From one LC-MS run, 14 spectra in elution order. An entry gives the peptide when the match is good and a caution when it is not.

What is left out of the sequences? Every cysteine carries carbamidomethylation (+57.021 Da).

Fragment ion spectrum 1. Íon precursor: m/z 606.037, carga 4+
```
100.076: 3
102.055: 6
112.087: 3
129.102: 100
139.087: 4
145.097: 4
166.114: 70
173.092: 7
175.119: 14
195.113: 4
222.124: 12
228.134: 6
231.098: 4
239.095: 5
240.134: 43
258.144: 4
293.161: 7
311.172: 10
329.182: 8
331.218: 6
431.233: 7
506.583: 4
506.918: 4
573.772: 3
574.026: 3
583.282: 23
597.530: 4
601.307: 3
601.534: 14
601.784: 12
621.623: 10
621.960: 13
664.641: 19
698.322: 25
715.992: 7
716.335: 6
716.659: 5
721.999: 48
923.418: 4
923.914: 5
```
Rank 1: EKATEDTEQGREGEATATADRR
Match probability: 90%
Bonds covered: 10 of 21; Protein match: Protein AHNAK2 (AHNAK2, Q8IVF2); Stretches of unproven order: T7-E8, Q9-E14, A15-D20
Matched peaks: {"102.055": "a1", "112.087": "Imm-R-NH3", "145.097": "internal AT-CO", "166.114": "y2(2+)", "173.092": "internal AT", "175.119": "y1", "231.098": "internal TE", "240.134": "b2-H2O", "258.144": "b2", "311.172": "b3-H2O", "329.182": "b3", "331.218": "y2", "431.233": "y8(2+)", "506.583": "y14(3+)", "506.918": "y14(3+) iso1", "573.772": "y21(4+)", "574.026": "y21(4+) iso1", "583.282": "y16(3+)", "601.307": "y5-NH3", "601.534": "p-H2O(4+)", "601.784": "p-NH3(4+)", "621.623": "y17(3+)", "621.960": "y17(3+) iso1", "664.641": "y18(3+)", "698.322": "y19(3+)", "721.999": "y20(3+)", "923.418": "y17-NH3(2+)", "923.914": "y17-NH3(2+) iso1"}

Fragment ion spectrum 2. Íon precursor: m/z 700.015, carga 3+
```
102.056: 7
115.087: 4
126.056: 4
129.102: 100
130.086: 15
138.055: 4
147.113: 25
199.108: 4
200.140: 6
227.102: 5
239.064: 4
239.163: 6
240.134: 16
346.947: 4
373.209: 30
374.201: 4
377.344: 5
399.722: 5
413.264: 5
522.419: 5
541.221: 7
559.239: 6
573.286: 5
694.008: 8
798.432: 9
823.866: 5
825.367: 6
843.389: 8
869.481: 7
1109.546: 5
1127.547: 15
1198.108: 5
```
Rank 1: EGEKDAAAAKEEAPKAEPEK
Match probability: 90%
Bonds covered: 8 of 19; Protein match: Brain acid soluble protein 1 (BASP1, P80723); Stretches of unproven order: E1-D5, P14-K15, A16-E17, P18-E19
Matched peaks: {"102.056": "a1", "129.102": "y1-H2O", "130.086": "y1-NH3", "147.113": "y1", "199.108": "internal EP-CO", "200.140": "internal AK", "227.102": "internal EP", "373.209": "y3", "399.722": "y7(2+)", "541.221": "b5-H2O", "559.239": "b5", "573.286": "y5", "694.008": "p-H2O(3+)", "798.432": "y7", "825.367": "b9-H2O", "843.389": "b9", "869.481": "y8", "1109.546": "y10-H2O", "1127.547": "y10"}

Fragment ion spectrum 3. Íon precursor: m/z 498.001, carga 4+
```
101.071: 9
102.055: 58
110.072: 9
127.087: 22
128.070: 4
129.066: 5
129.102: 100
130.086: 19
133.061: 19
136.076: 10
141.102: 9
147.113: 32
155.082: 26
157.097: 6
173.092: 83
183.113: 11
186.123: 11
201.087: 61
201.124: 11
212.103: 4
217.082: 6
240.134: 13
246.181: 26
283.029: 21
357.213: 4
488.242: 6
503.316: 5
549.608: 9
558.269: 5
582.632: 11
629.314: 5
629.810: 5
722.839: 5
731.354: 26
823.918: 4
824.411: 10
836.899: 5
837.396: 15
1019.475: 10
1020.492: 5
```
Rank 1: [+43.0058]-AEVGKGEQKEEEEKEVK
Match probability: 90%
Bonds covered: 7 of 16; Protein match: Neurofilament medium polypeptide (NEFM, P07197); Stretches of unproven order: A1-E2, G4-K5, G6-K9, K14-E15
Matched peaks: {"101.071": "Imm-Q", "102.055": "Imm-E", "129.102": "y1-H2O", "130.086": "y1-NH3", "147.113": "y1", "246.181": "y2", "357.213": "y3-H2O", "503.316": "y4", "549.608": "y14(3+)", "582.632": "y15(3+)", "629.314": "y10-H2O(2+)", "629.810": "y10-NH3(2+)", "722.839": "y12-NH3(2+)", "731.354": "y12(2+)", "823.918": "y14(2+)", "1019.475": "y8"}

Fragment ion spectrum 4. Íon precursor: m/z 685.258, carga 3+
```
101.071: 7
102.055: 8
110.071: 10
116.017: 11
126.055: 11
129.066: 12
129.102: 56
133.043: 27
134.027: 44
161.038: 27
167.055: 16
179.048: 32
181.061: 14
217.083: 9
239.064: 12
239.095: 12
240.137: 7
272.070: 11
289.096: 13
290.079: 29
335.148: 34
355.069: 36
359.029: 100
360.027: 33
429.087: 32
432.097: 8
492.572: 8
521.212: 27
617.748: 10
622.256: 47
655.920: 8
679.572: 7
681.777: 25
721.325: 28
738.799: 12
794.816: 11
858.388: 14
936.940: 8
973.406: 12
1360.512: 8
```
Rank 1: CQCQ[+0.9840]NGATCDHVTGECR
Match probability: 55%
Alternatives: CQCQN[+0.9840]GATCDHVTGECR - 20%; CQ[+0.9840]CQNGATCDHVTGECR - 15%
Localization is not certain.
Protein match: Multiple epidermal growth factor-like domains protein 10 (MEGF10, Q96KG7)
Matched peaks (first sequence): {"101.071": "Imm-Q", "102.055": "Imm-E", "110.071": "Imm-H", "133.043": "a1", "272.070": "b2-NH3", "289.096": "b2", "335.148": "y2", "432.097": "b3-NH3", "521.212": "y4", "617.748": "y10(2+)", "622.256": "y5", "681.777": "y12(2+)", "721.325": "y6", "738.799": "y13(2+)", "858.388": "y7", "973.406": "y8"}

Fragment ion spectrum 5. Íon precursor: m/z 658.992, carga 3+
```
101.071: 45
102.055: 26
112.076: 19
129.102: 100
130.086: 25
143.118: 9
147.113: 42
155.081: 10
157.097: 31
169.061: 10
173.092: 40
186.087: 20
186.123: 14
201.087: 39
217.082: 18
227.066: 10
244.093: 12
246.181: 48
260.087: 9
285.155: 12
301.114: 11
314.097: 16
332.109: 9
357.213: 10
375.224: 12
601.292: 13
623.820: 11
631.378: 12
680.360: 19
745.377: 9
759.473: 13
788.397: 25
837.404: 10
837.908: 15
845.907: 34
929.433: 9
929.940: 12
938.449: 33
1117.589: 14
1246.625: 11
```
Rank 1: VGQDSELEN[+0.9840]QDKKQEVK
Match probability: 65%
Alternatives: VGQDSELENQ[+0.9840]DKKQEVK - 30%
Localization is not certain.
Protein match: Cytoplasmic dynein 1 intermediate chain 1 (DYNC1I1, O14576)
Matched peaks (first sequence): {"101.071": "Imm-Q", "102.055": "Imm-E", "129.102": "a2", "130.086": "y1-NH3", "147.113": "y1", "157.097": "b2", "186.087": "internal GQ", "217.082": "internal SE", "244.093": "internal QD", "246.181": "y2", "285.155": "b3", "301.114": "internal GQD", "314.097": "internal DSE-H2O", "332.109": "internal DSE", "357.213": "y3-H2O", "375.224": "y3", "623.820": "y10(2+)", "631.378": "y5", "680.360": "y11(2+)", "759.473": "y6", "788.397": "y13(2+)", "837.404": "y14-NH3(2+)", "837.908": "y14-NH3(2+) iso1", "845.907": "y14(2+)", "929.940": "y16-NH3(2+)", "938.449": "y16(2+)", "1117.589": "y9", "1246.625": "y10"}

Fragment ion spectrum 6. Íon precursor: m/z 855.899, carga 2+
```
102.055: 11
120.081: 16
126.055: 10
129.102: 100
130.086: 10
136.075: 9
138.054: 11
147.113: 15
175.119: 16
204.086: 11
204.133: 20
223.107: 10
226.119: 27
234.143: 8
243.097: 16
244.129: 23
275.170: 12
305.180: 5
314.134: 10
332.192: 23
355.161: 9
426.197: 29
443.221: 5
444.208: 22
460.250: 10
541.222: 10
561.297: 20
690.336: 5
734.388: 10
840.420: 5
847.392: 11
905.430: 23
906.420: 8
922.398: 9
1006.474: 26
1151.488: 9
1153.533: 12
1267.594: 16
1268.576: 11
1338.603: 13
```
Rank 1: [+42.0106]-SDKANFTSQETQGAGK
Match probability: 99%
Bonds covered: 11 of 15; Protein match: Breast carcinoma-amplified sequence 1 (BCAS1, O75363); Stretches of unproven order: S1-A4, S8-Q9
Matched peaks: {"102.055": "a1", "120.081": "Imm-F", "129.102": "y1-H2O", "130.086": "y1-NH3", "147.113": "y1", "204.133": "y2", "244.129": "internal DK", "275.170": "y3", "332.192": "y4", "355.161": "b3-H2O", "426.197": "b4-H2O", "443.221": "y5-NH3", "444.208": "b4", "460.250": "y5", "541.222": "b5-NH3", "561.297": "y6", "690.336": "y7", "847.392": "p-NH3(2+)", "905.430": "y9", "1006.474": "y10", "1153.533": "y11", "1267.594": "y12"}

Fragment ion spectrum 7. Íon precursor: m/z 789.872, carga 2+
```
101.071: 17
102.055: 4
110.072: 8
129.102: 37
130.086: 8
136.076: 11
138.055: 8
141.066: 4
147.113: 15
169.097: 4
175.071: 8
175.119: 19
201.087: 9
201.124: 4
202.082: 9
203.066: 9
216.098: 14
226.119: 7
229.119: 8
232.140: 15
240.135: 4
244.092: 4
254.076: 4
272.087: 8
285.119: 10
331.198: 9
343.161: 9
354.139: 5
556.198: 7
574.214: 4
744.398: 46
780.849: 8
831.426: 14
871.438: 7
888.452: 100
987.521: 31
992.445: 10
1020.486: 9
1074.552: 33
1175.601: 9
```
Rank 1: N[+0.9840]SSNTSVGSPSNTIGR
Match probability: 80%
Alternatives: NSSN[+0.9840]TSVGSPSNTIGR - 20%
Localization is not certain.
Protein match: CLIP-associating protein 1 (CLASP1, Q7Z460)
Matched peaks (first sequence): {"175.071": "a2", "175.119": "y1", "202.082": "internal SN", "203.066": "b2", "216.098": "internal NT", "232.140": "y2", "272.087": "b3-H2O", "574.214": "b6-H2O", "744.398": "y7", "831.426": "y8", "888.452": "y9", "987.521": "y10", "1074.552": "y11", "1175.601": "y12"}

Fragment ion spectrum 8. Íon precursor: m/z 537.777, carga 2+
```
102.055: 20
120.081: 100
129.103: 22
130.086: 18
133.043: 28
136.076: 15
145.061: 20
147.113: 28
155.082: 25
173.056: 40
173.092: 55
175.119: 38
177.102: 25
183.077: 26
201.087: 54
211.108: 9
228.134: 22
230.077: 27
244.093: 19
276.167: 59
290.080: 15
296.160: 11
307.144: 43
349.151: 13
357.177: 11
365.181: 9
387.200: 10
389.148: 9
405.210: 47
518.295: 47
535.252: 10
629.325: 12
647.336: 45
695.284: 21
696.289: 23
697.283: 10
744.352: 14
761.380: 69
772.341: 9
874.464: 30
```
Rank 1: Q[+0.9840]ALNEIETR
Match probability: 99%
Bonds covered: 7 of 8; Protein match: Syntaxin-1B (STX1B, P61266); Stretches of unproven order: Q1-A2
Matched peaks: {"102.055": "a1", "173.092": "a2", "175.119": "y1", "183.077": "b2-H2O", "201.087": "b2", "228.134": "internal LN", "244.093": "internal NE", "276.167": "y2", "296.160": "b3-H2O", "357.177": "internal LNE", "387.200": "y3-H2O", "405.210": "y3", "518.295": "y4", "629.325": "y5-H2O", "647.336": "y5", "744.352": "y6-NH3", "761.380": "y6", "874.464": "y7"}

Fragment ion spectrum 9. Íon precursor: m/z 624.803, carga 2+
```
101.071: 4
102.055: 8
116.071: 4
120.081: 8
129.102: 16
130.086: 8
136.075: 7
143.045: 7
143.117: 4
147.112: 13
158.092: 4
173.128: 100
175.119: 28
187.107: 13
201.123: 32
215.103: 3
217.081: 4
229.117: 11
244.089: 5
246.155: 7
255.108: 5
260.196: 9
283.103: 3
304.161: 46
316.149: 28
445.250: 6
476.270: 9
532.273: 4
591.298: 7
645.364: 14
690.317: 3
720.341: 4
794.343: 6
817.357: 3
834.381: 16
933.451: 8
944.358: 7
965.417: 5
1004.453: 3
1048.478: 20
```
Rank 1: SLDVNQ[+0.9840]DSELK
Match probability: 95%
Bonds covered: 8 of 10; Protein match: Protein S100-A13 (S100A13, Q99584); Stretches of unproven order: S1-L2, S8-E9
Matched peaks: {"102.055": "Imm-E", "129.102": "y1-H2O", "130.086": "y1-NH3", "147.112": "y1", "173.128": "a2", "187.107": "internal DV-CO", "201.123": "b2", "215.103": "internal DV", "217.081": "internal SE", "229.117": "internal LD", "260.196": "y2", "316.149": "b3", "476.270": "y4", "591.298": "y5", "720.341": "y6", "817.357": "y7-NH3", "834.381": "y7", "933.451": "y8", "1048.478": "y9"}

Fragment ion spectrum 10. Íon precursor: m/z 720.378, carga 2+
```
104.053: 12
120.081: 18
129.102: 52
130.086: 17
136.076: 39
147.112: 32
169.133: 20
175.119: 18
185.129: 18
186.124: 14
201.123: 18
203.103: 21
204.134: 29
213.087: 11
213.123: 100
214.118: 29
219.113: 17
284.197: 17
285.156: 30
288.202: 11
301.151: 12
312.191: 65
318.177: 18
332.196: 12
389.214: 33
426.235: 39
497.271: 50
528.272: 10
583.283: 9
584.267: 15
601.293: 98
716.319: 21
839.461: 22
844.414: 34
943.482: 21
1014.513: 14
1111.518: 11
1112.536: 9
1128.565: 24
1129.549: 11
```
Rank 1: [+42.0106]-GIVNAVKDPDANGK
Match probability: 99%
Bonds covered: 11 of 13; Protein match: NADH dehydrogenase [ubiquinone] 1 alpha subcomplex subunit 9, mitochondrial (NDUFA9, Q16795); Stretches of unproven order: G1-I2, P9-D10
Matched peaks: {"129.102": "y1-H2O", "130.086": "y1-NH3", "147.112": "y1", "185.129": "a2", "186.124": "y2-H2O", "204.134": "y2", "213.087": "internal DP", "213.123": "b2", "214.118": "internal VN", "284.197": "a3", "285.156": "internal VNA", "301.151": "y3-NH3", "312.191": "b3", "318.177": "y3", "389.214": "y4", "426.235": "b4", "497.271": "b5", "583.283": "y6-H2O", "584.267": "y6-NH3", "601.293": "y6", "716.319": "y7", "839.461": "b8", "844.414": "y8", "943.482": "y9", "1014.513": "y10", "1128.565": "y11"}

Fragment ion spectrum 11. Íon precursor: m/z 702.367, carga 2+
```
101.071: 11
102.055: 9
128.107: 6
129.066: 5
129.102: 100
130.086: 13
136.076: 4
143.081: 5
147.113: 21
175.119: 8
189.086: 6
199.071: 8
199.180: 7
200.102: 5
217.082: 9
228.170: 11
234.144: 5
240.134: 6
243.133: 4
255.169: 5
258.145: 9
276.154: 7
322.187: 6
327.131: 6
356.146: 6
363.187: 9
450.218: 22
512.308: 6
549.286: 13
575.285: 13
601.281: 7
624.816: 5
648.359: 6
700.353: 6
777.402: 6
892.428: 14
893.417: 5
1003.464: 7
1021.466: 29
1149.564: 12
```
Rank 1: [+42.0106]-LVKEDEVVSSEK
Match probability: 99%
Bonds covered: 11 of 11; Protein match: Reticulon-4 (RTN4, Q9NQC3); Stretches of unproven order: none
Matched peaks: {"102.055": "Imm-E", "128.107": "a1", "129.102": "y1-H2O", "130.086": "y1-NH3", "147.113": "y1", "189.086": "internal SE-CO", "199.071": "internal SE-H2O", "217.082": "internal SE", "228.170": "internal VK", "255.169": "b2", "258.145": "y2-H2O", "276.154": "y2", "363.187": "y3", "450.218": "y4", "512.308": "b4", "549.286": "y5", "575.285": "y10(2+)", "624.816": "y11(2+)", "648.359": "y6", "777.402": "y7", "892.428": "y8", "1003.464": "y9-H2O", "1021.466": "y9", "1149.564": "y10"}

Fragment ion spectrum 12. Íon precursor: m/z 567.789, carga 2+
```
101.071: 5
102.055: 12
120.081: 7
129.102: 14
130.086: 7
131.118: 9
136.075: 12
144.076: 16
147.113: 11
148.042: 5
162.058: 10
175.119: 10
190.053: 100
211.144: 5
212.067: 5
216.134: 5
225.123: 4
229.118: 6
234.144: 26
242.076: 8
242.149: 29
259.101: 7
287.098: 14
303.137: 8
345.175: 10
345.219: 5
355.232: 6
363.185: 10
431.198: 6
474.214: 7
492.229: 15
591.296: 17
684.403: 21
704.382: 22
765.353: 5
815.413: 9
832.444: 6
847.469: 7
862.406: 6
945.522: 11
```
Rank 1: [+42.0106]-M[+15.9949]LQLVEESK
Match probability: 99%
Bonds covered: 8 of 8; Protein match: Synaptosomal-associated protein 25 (SNAP25, P60880); Stretches of unproven order: none
Matched peaks: {"101.071": "Imm-Q", "102.055": "Imm-E", "129.102": "y1-H2O", "130.086": "y1-NH3", "147.113": "y1", "162.058": "a1", "190.053": "b1", "216.134": "y2-H2O", "229.118": "internal VE", "234.144": "y2", "242.149": "internal LQ", "303.137": "b2", "345.175": "y3-H2O", "355.232": "internal LQL", "363.185": "y3", "431.198": "b3", "474.214": "y4-H2O", "492.229": "y4", "591.296": "y5", "704.382": "y6", "815.413": "y7-NH3", "832.444": "y7", "945.522": "y8"}

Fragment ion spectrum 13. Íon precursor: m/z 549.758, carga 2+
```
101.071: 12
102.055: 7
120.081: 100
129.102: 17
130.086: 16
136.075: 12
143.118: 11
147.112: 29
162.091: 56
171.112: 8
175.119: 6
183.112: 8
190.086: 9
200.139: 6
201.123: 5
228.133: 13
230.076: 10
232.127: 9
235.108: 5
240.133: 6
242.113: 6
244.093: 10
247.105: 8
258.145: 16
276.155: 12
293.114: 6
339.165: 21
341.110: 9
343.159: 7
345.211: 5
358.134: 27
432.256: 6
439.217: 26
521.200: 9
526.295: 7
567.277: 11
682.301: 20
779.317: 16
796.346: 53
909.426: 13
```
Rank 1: [+42.0106]-FINDQYEK
Match probability: 99%
Bonds covered: 7 of 7; Protein match: Septin-9 (SEPTIN9, Q9UHD8); Stretches of unproven order: none
Matched peaks: {"101.071": "Imm-Q", "102.055": "Imm-E", "120.081": "Imm-F", "129.102": "y1-H2O", "130.086": "y1-NH3", "136.075": "Imm-Y", "147.112": "y1", "162.091": "a1", "190.086": "b1", "200.139": "internal IN-CO", "228.133": "internal IN", "230.076": "internal ND", "244.093": "internal DQ", "258.145": "y2-H2O", "276.155": "y2", "293.114": "internal YE", "343.159": "internal IND", "358.134": "internal NDQ", "439.217": "y3", "521.200": "internal NDQY", "567.277": "y4", "682.301": "y5", "779.317": "y6-NH3", "796.346": "y6", "909.426": "y7"}

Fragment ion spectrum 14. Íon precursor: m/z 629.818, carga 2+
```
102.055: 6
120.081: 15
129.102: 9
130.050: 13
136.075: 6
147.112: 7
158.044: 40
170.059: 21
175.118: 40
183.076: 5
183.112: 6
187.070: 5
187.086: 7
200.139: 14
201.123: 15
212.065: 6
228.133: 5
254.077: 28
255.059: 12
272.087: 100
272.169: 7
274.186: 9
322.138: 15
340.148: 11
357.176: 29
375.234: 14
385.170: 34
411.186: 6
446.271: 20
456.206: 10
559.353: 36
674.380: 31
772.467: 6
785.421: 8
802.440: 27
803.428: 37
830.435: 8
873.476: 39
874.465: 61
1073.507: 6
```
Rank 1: [+43.0058]-DNLAQDLATVR
Match probability: 90%
Bonds covered: 8 of 10; Protein match: Glial fibrillary acidic protein (GFAP, P14136); Stretches of unproven order: D1-L3
Matched peaks: {"175.118": "y1", "274.186": "y2", "357.176": "internal QDL", "375.234": "y3", "446.271": "y4", "559.353": "y5", "674.380": "y6", "802.440": "y7", "873.476": "y8"}

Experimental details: Biological source: Homo sapiens. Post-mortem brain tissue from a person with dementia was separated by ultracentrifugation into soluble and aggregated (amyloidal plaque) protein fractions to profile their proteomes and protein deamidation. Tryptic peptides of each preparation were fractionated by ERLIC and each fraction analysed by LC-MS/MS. The sample: run type: fraction series; material: post-mortem brain tissue; clinical group: dementia; fraction: ERLIC fraction 11. The digesting enzyme was trypsin. MS/MS fragmentation: HCD.